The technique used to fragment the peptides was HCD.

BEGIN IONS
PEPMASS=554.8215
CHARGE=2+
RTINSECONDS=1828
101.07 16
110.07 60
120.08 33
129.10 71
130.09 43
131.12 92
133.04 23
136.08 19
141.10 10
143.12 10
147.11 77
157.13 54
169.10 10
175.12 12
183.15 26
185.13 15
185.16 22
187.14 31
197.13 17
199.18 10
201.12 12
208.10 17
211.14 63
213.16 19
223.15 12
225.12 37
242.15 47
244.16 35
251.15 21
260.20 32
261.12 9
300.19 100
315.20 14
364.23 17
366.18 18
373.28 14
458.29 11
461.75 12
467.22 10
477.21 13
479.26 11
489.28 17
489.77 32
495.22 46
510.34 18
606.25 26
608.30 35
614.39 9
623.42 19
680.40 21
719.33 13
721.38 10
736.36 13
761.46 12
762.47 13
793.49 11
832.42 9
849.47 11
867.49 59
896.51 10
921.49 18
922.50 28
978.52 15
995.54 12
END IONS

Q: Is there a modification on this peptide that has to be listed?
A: No, nothing to report.

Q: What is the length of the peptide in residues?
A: A total of 9 residues.

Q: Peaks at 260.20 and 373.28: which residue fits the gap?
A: The difference is 113.08, which corresponds to leucine or isoleucine (L/I), residue mass 113.08.

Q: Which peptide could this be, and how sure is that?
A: LQEDLHILK
Certainty: high
Close rivals: none

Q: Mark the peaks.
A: y1 (147.11) | y1-H2O (129.10) | Imm-H (110.07) | y7 (867.49) | b2 (242.15) | int(EDLH) (495.22) | y1-NH3 (130.09) | b2-NH3 (225.12) | y8-NH3++ (489.77) | y2 (260.20) | y5 (623.42) | int(DLH) (366.18) | y4 (510.34) | y8-H2O++ (489.28) | int(LHI) (364.23) | Imm-Q (101.07) | y8-NH3 (978.52) | y3 (373.28) | b6 (736.36) | b6-NH3 (719.33) | int(DLHI) (479.26) | b7-NH3 (832.42)

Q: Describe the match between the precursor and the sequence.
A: That is an error of -0.3 ppm, since the calculated m/z is 554.8217.

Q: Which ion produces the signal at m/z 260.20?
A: m/z 260.20 is assigned as y2, that is, the last 2 residues (LK), charge 1+.

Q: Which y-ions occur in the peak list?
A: y1, y2, y3, y4, y5 and y7.